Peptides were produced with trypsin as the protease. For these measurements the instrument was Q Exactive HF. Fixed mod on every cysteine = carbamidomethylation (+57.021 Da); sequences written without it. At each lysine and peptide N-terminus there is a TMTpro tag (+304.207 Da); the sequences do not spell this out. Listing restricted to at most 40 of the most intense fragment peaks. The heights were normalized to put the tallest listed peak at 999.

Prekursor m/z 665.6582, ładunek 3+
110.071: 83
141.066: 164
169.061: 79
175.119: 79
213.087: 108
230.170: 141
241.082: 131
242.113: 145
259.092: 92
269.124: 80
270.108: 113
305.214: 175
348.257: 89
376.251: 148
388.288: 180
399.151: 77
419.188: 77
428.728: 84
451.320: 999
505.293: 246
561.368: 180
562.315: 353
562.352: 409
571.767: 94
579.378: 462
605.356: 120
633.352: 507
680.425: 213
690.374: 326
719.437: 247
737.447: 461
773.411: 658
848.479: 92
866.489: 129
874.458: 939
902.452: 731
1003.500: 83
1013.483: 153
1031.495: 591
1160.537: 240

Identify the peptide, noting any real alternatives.
AEGAGT(ph)EEEGTQK
Confidence: near certain

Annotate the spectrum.
  241.082 internal-EE-H2O
  259.092 internal-EE
  305.214 tag ion
  348.257 a1
  376.251 b1
  451.320 y1
  505.293 b2
  561.368 y2-H2O
  562.315 b3
  562.352 y2-NH3
  579.378 y2
  605.356 a4
  633.352 b4
  680.425 y3
  690.374 b5
  719.437 y4-H2O
  737.447 y4
  773.411 b6-H3PO4
  848.479 y5-H2O
  866.489 y5
  902.452 b7-H3PO4
  1031.495 b8-H3PO4
  1160.537 b9-H3PO4

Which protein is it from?
Brain acid soluble protein 1 (Basp1, Q05175), residues 26 to 38.

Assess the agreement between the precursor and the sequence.
By calculation the m/z is 665.6570, which means an error of +1.8 ppm.

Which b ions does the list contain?
b1, b2, b3, b4 and b5.